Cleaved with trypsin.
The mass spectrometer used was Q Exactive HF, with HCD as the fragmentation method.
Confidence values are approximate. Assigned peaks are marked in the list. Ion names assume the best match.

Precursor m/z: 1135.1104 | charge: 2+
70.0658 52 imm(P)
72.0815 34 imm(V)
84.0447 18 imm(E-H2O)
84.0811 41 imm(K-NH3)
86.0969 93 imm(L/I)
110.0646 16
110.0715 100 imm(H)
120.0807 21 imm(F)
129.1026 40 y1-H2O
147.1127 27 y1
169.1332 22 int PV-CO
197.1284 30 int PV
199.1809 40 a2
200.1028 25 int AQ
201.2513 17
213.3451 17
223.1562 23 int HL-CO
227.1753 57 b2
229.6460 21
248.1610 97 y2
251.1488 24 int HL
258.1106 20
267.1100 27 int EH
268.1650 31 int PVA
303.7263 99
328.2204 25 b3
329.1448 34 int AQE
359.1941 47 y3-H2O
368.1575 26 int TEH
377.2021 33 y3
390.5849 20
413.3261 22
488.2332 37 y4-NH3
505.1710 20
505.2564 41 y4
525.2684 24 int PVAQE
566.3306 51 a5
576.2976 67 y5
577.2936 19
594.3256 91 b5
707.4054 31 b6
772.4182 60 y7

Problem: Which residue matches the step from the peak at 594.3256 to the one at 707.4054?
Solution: The gap is 113.0798, which matches leucine or isoleucine (L/I), residue mass 113.0841.

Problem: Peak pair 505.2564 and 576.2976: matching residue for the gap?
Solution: The separation is 71.0412, consistent with alanine (A) at residue mass 71.0371.

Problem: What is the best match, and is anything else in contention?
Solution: ILTEHLNLFTDISPVAQETK - secure

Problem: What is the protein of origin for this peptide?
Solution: DNA-directed RNA polymerase subunit alpha (rpoA, A0A3F3H3N8), residues 216 to 235.

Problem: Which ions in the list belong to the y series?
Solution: y1, y2, y3, y4, y5 and y7.